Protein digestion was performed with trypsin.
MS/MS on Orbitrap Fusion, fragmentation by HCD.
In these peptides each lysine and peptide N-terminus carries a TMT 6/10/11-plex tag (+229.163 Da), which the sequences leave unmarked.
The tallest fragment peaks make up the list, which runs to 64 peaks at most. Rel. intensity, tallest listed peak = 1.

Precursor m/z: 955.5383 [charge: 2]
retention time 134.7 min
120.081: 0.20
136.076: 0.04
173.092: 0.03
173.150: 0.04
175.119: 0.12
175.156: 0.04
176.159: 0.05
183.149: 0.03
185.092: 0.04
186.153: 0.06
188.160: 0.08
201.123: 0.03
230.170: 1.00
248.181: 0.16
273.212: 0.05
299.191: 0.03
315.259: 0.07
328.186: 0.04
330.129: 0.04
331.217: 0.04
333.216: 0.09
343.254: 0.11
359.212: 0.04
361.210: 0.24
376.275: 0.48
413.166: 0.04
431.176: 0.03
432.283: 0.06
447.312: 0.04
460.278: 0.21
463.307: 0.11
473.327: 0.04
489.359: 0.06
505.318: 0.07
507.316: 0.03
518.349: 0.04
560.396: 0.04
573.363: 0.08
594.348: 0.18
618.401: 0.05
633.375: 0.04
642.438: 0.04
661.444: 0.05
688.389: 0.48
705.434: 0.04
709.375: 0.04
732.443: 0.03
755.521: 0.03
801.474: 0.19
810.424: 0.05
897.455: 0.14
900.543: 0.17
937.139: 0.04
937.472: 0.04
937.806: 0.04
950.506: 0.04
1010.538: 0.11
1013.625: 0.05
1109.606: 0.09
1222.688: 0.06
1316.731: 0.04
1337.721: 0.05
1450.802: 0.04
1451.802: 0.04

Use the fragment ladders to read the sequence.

The precursor is at m/z 955.5383, its charge is 2+, and its neutral mass is 1909.062 Da.

In the y series, reading runs from the C-terminus and begins at water plus a proton (19.018):
y1 376.275: +357.257 = K(+229.16)
y2 463.307: +87.032 = S
y3 594.348: +131.041 = M
y4 709.375: +115.027 = D
y5 810.424: +101.049 = T
y6 897.455: +87.031 = S
y7 1010.538: +113.083 = L/I
y8 1109.606: +99.068 = V
y9 1222.688: +113.082 = L/I
y10 1337.721: +115.033 = D
y11 1450.802: +113.081 = L/I
The gap from the last y ion to the whole peptide (MH+) is 459.27, which corresponds to a gap consistent with E + T, or M + V, after taking off the terminal +229.16

Reading from the N-terminal end, the b series starts at a proton (1.007):
b1 361.210: +360.203 = M with the terminal +229.16
b2 460.278: +99.068 = V
b3 573.363: +113.085 = L/I
b4 688.389: +115.026 = D
b5 801.474: +113.085 = L/I
b6 900.543: +99.069 = V
b7 1013.625: +113.082 = L/I
b? 1316.731: +303.106 = a gap, left open
Between the last b ion and the whole peptide (MH+ - H2O): 575.33 = a gap, left open

The peptide that matches is MVIDIVLSTDMSK, with a calculated mass of 1909.067 Da. Note that the steps do not separate L from I.

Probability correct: 99%
Fragment assignments: {"intact tag": 230.170, "b4": 688.389, "y1": 376.275, "b1": 361.210, "b2": 460.278, "b5": 801.474, "y3": 594.348, "b6": 900.543, "y6": 897.455, "y7": 1010.538, "y2": 463.307, "a1": 333.216, "y8": 1109.606, "b3": 573.363, "y9": 1222.688, "a2": 432.283, "y5": 810.424, "b7": 1013.625, "y10": 1337.721, "b10": 1316.731, "VID internal": 328.186, "y11 iso1": 1451.802, "y4": 709.375, "y11": 1450.802, "LS internal": 201.123}